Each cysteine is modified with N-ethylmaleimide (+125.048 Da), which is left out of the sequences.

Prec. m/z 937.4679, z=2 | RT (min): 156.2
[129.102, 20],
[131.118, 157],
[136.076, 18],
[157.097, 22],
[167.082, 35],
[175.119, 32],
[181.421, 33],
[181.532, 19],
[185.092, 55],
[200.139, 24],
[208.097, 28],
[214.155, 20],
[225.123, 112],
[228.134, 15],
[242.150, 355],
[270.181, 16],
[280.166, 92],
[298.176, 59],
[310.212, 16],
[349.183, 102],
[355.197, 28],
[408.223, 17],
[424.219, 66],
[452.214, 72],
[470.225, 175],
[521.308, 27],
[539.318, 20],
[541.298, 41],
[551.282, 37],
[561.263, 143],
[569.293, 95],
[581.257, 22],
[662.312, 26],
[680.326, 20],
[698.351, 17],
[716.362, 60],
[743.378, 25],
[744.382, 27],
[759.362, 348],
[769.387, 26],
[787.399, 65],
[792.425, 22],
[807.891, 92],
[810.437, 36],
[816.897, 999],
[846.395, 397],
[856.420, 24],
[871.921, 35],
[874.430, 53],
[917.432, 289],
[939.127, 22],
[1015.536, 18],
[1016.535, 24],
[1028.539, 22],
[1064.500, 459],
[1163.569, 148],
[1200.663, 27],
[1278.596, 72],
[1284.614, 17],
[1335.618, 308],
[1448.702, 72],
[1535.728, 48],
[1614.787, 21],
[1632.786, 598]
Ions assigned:
  816.897 y16 2+
  1632.786 y16
  1064.500 y10
  846.395 y8
  242.150 b2
  759.362 y7
  1335.618 y13
  917.432 y9
  470.225 int. PSLGD
  1163.569 y11
  561.263 y5
  225.123 b2-NH3
  349.183 y3
  569.293 int. PSLGDV
  807.891 y16-H2O 2+
  280.166 int. PSL-H2O
  1448.702 y14
  1278.596 y12
  298.176 int. PSL
  185.092 int. PS
  1535.728 y15
  810.437 b8
  167.082 int. PS-H2O
  871.921 y17-H2O 2+
  175.119 y1
  355.197 int. PSLG
  521.308 b5-H2O
  662.312 y6
  157.097 int. PS-CO
  1028.539 b10
  792.425 b8-H2O
  1614.787 y16-H2O
  539.318 b5
  214.155 a2
  408.223 b4-H2O
Top candidate: LQPSLGDVFASPTPDSSR
ID confidence: 99%
Precursor error: -0.3 ppm
Matched intensity: 84%
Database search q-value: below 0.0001
Protein match: Aldehyde oxidase 3, isoform A (AOX3, Q9VF51)
Organism: Drosophila melanogaster
Stretches of unproven order: L1-Q2, P14-D15

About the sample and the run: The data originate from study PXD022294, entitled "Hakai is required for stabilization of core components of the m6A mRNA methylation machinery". Sampled organism(s): Drosophila melanogaster. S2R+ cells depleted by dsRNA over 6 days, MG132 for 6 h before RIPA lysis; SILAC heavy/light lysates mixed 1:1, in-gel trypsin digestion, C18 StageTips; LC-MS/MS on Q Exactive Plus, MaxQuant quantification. Digestion enzyme: trypsin. MS/MS on Q Exactive Plus, fragmentation by HCD.